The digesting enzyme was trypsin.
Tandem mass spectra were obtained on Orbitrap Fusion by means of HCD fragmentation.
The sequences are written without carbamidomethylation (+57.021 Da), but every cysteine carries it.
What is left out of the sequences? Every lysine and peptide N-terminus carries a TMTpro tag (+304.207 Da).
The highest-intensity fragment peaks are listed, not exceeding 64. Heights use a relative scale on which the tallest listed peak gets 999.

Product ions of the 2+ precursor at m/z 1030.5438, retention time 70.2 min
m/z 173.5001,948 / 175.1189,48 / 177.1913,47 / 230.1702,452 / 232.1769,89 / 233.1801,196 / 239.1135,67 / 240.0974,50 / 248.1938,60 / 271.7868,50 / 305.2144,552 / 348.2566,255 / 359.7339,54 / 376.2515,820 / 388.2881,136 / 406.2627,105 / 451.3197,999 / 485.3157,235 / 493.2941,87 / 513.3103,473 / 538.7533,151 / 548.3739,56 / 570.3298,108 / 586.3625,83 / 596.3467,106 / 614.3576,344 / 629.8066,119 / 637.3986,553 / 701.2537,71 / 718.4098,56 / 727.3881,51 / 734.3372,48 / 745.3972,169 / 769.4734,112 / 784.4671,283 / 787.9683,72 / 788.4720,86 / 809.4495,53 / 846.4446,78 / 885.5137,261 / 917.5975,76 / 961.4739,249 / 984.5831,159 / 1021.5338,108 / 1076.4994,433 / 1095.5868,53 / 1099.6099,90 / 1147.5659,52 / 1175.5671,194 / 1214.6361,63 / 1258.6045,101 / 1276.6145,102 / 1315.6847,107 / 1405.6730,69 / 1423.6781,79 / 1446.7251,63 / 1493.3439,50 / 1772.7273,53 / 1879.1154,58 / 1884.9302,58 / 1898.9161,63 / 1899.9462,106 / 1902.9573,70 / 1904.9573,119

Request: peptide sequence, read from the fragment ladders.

Precursor at m/z 1030.5438 and 2+, hence neutral mass 2059.073 Da.

y ladder (C-terminus first), start = water + proton (19.018):
y1 451.3197: +432.3019 = K(+304.21)
y2 637.3986: +186.0789 = W
y3 784.4671: +147.0685 = F
y4 885.5137: +101.0466 = T
y5 984.5831: +99.0694 = V
y6 1099.6099: +115.0268 = D
y7 1214.6361: +115.0262 = D
y8 1315.6847: +101.0486 = T
y9 1446.7251: +131.0404 = M
Last y ion to MH+: 613.36 = a gap of unknown composition

The b-ion series, read from the N-terminus, with a start of 1.007 (one proton):
b1 376.2515: +375.2442 = A with the terminal +304.21
b2 513.3103: +137.0588 = H
b3 614.3576: +101.0473 = T
b4 745.3972: +131.0396 = M
b5 846.4446: +101.0474 = T
b6 961.4739: +115.0293 = D
b7 1076.4994: +115.0255 = D
b8 1175.5671: +99.0677 = V
b9 1276.6145: +101.0474 = T
b10 1423.6781: +147.0636 = F
MH+ - H2O - last b ion: 618.39 = possibly K(+304.21) + W

AHTMTDDVTFWK is the matched peptide, and its calculated mass is 2059.069 Da.

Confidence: 99%
Peak annotations:
- 451.32: y1
- 376.25: b1
- 637.40: y2
- 305.21: cleaved tag
- 513.31: b2
- 1076.50: b7
- 614.36: b3
- 784.47: y3
- 885.51: y4
- 348.26: a1
- 961.47: b6
- 485.32: a2
- 1175.57: b8
- 745.40: b4
- 984.58: y5
- 538.75: b7^2
- 629.81: b9-H2O^2
- 1021.53: parent-H2O^2
- 1315.68: y8
- 596.35: b3-H2O
- 1276.61: b9
- 1258.60: b9-H2O
- 1099.61: y6
- 586.36: a3
- 1423.68: b10
- 846.44: b5
- 1405.67: b10-H2O
- 239.11: internal HT
- 1214.64: y7
- 1446.73: y9
- 1147.57: a8
- 727.39: b4-H2O